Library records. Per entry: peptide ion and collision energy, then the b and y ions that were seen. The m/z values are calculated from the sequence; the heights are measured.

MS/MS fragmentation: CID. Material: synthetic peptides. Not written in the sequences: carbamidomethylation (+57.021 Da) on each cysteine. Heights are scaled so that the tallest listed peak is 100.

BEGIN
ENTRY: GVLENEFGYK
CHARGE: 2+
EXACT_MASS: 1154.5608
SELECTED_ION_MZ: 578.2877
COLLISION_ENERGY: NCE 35
270.181 | 7 b3; 310.176 | 3 y2; 367.198 | 11 y3; 399.224 | 6 b4; 500.243 | 100 y8++; 513.267 | 2 b5; 514.266 | 10 y4; 642.309 | 3 b6
643.309 | 7 y5; 757.352 | 29 y6; 789.378 | 3 b7; 846.399 | 1 b8; 886.394 | 31 y7; 999.478 | 25 y8; 1009.463 | 7 b9
END

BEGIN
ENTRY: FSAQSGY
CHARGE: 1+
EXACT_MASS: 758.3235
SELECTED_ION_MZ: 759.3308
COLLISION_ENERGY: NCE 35
235.108 | 15 b2; 239.103 | 3 y2; 306.145 | 7 b3; 326.135 | 18 y3; 434.203 | 100 b4; 454.193 | 38 y4; 521.235 | 64 b5; 525.230 | 56 y5
578.257 | 81 b6; 612.262 | 6 y6
END

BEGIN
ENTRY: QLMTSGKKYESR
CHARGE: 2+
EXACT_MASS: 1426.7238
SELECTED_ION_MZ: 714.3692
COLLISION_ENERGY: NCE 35
262.151 | 50 y2; 373.190 | 6 b3; 391.194 | 6 y3; 528.278 | 12 y9++; 554.257 | 31 y4; 593.798 | 50 y10++; 618.292 | 6 b6; 650.340 | 19 y11++
682.352 | 100 y5; 810.447 | 6 y6; 867.468 | 31 y7; 954.500 | 38 y8; 1055.548 | 38 y9; 1166.587 | 38 b10; 1186.589 | 38 y10
END

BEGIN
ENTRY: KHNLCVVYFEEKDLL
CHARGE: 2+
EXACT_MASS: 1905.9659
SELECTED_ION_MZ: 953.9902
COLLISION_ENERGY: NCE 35
488.308 | 4 y4; 493.288 | 2 b4; 578.300 | 2 y9++; 617.350 | 5 y5; 645.819 | 2 b10++; 653.319 | 2 b5; 707.850 | 1 y11++; 710.340 | 9 b11++
746.393 | 4 y6; 752.387 | 8 b6; 774.387 | 6 b12++; 821.413 | 1 y13++; 831.901 | 42 b13++; 851.456 | 20 b7; 888.443 | 100 b14++; 889.943 | 31 y14++
893.461 | 9 y7; 1014.519 | 12 b8; 1056.525 | 12 y8; 1155.593 | 6 y9; 1161.587 | 12 b9; 1254.662 | 2 y10; 1290.630 | 14 b10; 1414.692 | 4 y11
1419.673 | 11 b11; 1527.776 | 2 y12; 1641.819 | 5 y13
END

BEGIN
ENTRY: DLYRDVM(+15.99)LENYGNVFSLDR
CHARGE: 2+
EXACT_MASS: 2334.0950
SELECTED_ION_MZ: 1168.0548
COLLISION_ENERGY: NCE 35
663.310 | 18 b5; 1070.526 | 18 y9; 1110.541 | 100 y18++; 1151.540 | 27 b9; 1184.569 | 27 y10
END

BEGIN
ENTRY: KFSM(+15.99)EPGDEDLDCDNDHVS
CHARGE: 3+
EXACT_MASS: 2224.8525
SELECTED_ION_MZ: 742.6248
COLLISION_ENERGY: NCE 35
229.106 | 2 y4++; 255.623 | 2 b4++; 276.171 | 5 b2; 286.127 | 3 y5++; 342.177 | 9 y3; 343.641 | 3 y6++; 363.203 | 9 b3; 368.670 | 3 b6++
397.181 | 3 b7++; 423.656 | 11 y7++; 454.695 | 12 b8++; 457.204 | 12 y4; 481.169 | 23 y8++; 510.238 | 16 b4; 519.216 | 14 b9++; 537.711 | 27 y9++
571.247 | 23 y5; 576.729 | 23 b10++; 595.225 | 17 y10++; 633.271 | 61 b11++; 639.281 | 58 b5; 659.746 | 33 y11++; 686.274 | 56 y6; 690.785 | 100 b12++
717.260 | 14 y12++; 736.333 | 5 b6; 770.800 | 27 b13++; 793.355 | 9 b7; 794.297 | 53 y14++; 828.314 | 27 b14++; 846.305 | 59 y7; 858.818 | 11 y15++
885.335 | 11 b15++; 908.382 | 19 b8; 932.336 | 17 y16++; 942.849 | 9 b16++; 961.332 | 97 y8; 975.852 | 11 y17++; 1011.378 | 41 b17++; 1037.424 | 9 b9
1049.386 | 33 y18++; 1060.912 | 30 b18++; 1074.416 | 11 y9; 1152.451 | 19 b10; 1189.443 | 8 y10; 1265.535 | 12 b11; 1380.562 | 8 b12
END

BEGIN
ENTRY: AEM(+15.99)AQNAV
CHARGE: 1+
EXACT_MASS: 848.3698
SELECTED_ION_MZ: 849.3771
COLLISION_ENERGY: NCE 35
348.122 | 3 b3; 419.159 | 6 b4; 431.225 | 2 y4; 502.262 | 3 y5; 547.218 | 20 b5; 649.297 | 8 y6; 661.261 | 30 b6; 732.298 | 100 b7
END

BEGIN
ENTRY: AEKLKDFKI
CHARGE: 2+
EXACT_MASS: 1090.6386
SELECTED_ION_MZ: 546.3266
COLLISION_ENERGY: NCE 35
201.087 | 2 b2; 260.197 | 4 y2; 329.182 | 2 b3; 407.265 | 44 y3; 416.732 | 1 b7++; 442.266 | 12 b4; 446.287 | 24 y7++; 480.779 | 100 b8++
510.808 | 4 y8++; 522.292 | 8 y4; 570.361 | 5 b5; 650.387 | 11 y5; 685.388 | 40 b6; 763.471 | 12 y6; 832.456 | 7 b7; 891.566 | 4 y7
960.551 | 2 b8
END

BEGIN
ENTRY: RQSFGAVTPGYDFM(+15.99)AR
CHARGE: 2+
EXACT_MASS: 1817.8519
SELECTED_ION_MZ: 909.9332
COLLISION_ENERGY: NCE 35
519.267 | 2 b4; 540.260 | 30 y4; 576.289 | 1 b5; 647.326 | 2 b6; 650.803 | 2 y12++; 713.841 | 2 b13++; 746.394 | 9 b7; 787.359 | 1 b14++
822.877 | 1 b15++; 847.442 | 21 b8; 875.372 | 1 y7; 972.424 | 6 y8; 1073.472 | 2 y9; 1164.580 | 5 b11; 1172.541 | 1 y10; 1243.578 | 1 y11
1279.607 | 100 b12; 1300.599 | 2 y12; 1426.675 | 2 b13; 1447.667 | 11 y13; 1644.748 | 4 b15; 1662.758 | 3 y15
END

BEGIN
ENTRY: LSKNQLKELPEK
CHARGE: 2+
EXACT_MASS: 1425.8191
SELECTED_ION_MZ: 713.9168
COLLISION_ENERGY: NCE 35
276.155 | 6 y2; 329.218 | 8 b3; 372.219 | 2 y6++; 373.208 | 66 y3; 428.761 | 1 y7++; 443.261 | 6 b4; 471.274 | 2 b8++; 486.292 | 60 y4
549.811 | 19 y9++; 571.320 | 11 b5; 576.343 | 5 b10++; 613.859 | 66 y10++; 615.335 | 32 y5; 640.864 | 41 b11++; 657.375 | 53 y11++; 684.404 | 26 b6
743.430 | 33 y6; 812.499 | 14 b7; 856.514 | 27 y7; 941.541 | 33 b8; 984.572 | 16 y8; 1054.625 | 100 b9; 1098.615 | 38 y9; 1151.678 | 5 b10
1226.710 | 2 y10; 1280.721 | 12 b11
END